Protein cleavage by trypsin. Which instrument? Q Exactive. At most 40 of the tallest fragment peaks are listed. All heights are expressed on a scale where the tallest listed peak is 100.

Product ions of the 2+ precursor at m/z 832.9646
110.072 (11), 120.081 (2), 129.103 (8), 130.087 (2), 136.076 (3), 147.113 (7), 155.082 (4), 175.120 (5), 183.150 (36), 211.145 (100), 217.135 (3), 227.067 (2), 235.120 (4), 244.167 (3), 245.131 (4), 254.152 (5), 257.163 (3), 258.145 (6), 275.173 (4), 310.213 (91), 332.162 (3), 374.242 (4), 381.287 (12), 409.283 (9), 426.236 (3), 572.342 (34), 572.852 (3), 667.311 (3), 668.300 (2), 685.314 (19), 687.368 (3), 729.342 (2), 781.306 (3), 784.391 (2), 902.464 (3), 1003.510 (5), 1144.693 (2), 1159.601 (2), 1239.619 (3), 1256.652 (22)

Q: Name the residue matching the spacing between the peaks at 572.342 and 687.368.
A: The spacing comes out at 115.026. That corresponds to aspartate (D), residue mass 115.027.

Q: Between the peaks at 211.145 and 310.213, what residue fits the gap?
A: Subtraction gives 99.068, which matches the residue mass of valine (V) (99.068).

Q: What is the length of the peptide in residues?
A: 16 amino acid residues.

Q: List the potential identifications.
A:
1. PLVVPGVTTNDPTVQK: 0.99

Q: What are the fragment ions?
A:
129.103	y1-H2O+
130.087	y1-NH3+
147.113	y1+
155.082	int. PG
183.150	a2+
211.145	b2+
254.152	int. VPG
257.163	y2-H2O+
258.145	y2-NH3+
275.173	y2+
310.213	b3+
374.242	y3+
381.287	a4+
409.283	b4+
426.236	int. PTVQ
572.342	y5+
687.368	y6+
784.391	y7-NH3+
902.464	y8+
1003.510	y9+
1159.601	y11+
1239.619	y12-NH3+
1256.652	y12+

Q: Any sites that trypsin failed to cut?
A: Missed sites: 0.

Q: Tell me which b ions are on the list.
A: b2, b3 and b4.